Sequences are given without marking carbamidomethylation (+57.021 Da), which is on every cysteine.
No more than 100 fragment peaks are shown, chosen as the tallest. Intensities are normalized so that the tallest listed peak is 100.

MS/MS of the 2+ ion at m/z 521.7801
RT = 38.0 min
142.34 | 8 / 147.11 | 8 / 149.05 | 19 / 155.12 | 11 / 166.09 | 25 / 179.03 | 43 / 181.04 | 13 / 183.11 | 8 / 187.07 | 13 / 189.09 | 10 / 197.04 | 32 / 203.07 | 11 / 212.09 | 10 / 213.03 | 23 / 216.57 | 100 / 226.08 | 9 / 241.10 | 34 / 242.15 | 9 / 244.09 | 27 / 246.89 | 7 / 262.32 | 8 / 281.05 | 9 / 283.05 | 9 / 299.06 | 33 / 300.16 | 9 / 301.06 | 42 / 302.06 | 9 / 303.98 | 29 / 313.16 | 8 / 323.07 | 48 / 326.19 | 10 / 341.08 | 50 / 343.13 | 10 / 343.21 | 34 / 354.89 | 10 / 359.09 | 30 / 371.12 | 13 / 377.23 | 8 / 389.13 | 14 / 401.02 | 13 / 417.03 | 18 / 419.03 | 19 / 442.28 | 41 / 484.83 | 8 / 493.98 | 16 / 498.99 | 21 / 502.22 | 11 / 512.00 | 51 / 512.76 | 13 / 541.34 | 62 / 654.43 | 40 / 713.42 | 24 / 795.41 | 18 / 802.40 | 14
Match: SDGELVVPAR (confidence 0.99)
Modified residues: none; Molecular formula: C44H75N13O16; Explained intensity: 19%; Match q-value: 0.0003; From protein: Methylmalonic aciduria type A protein, mitochondrial isoform X1 (mmaa, A0ACD6B6Q8); Protein's organism: Danio rerio; Measured neutral mass: 1041.546 Da
Fragment assignments: 203.07 b2, 343.21 y3, 371.12 b4-18, 389.13 b4, 442.28 y4, 502.22 b5, 541.34 y5, 654.43 y6

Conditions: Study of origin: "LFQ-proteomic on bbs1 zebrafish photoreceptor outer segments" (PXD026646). Sampled organism(s): Danio rerio. Sample details: material: photoreceptor outer segments (retina); genotype: bbs1 knockout; time: adult, 5 months; extract: sucrose gradient enriched outer segments. Digested with trypsin. Fragmentation: HCD; instrument: Q Exactive HF.